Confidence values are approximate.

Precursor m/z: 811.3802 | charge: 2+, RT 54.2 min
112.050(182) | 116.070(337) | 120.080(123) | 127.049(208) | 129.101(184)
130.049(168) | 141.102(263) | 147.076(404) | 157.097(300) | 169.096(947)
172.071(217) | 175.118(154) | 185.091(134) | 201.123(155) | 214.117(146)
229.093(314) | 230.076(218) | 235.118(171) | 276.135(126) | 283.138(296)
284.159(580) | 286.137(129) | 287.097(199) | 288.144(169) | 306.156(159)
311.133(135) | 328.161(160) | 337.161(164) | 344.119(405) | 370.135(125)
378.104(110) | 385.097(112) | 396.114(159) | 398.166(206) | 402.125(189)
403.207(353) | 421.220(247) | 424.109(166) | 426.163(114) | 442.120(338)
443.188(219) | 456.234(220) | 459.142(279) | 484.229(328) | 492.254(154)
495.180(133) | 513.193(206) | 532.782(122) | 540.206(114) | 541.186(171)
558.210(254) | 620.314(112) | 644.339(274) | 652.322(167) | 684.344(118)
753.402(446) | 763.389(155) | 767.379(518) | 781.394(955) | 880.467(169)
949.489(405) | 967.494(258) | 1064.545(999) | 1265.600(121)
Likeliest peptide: VGGNDDPSIFQAHPAP
Certainty: very strong, 99%
Elemental formula: C71H104N20O24; Theoretical neutral mass: 1620.7532 Da; Mass error: -4.6 ppm; Matched intensity: 57%; Cleavages seen: 13 of 15; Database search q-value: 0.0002; Protein: Cu-NIR (NITMOv2_0086, A0A0K2G7F6); Protein positions: 237-252; Species: Nitrospira moscoviensis; Neutral mass: 1620.746 Da
Marked peaks:
1064.545: y10
169.096: y2-H2O
284.159: y3
767.379: y7
949.489: y9-H2O
344.119: GGND internal
403.207: y4-H2O
116.070: y1
484.229: FQAH internal
229.093: GGN internal
157.097: b2
644.339: PSIFQA internal
967.494: y9
558.210: b6
421.220: y4
443.188: b5
287.097: GND internal
402.125: GNDD internal
129.101: a2
541.186: b6-NH3
880.467: y8
337.161: QAH internal
328.161: b4
306.156: AHP internal
492.254: y5
214.117: b3
311.133: b4-NH3
120.080: immonium F
532.782: y10^2
540.206: b6-H2O
426.163: b5-NH3
620.314: y6

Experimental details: Source species: Nitrospira moscoviensis. Cleaved with trypsin. Data acquired on Q Exactive.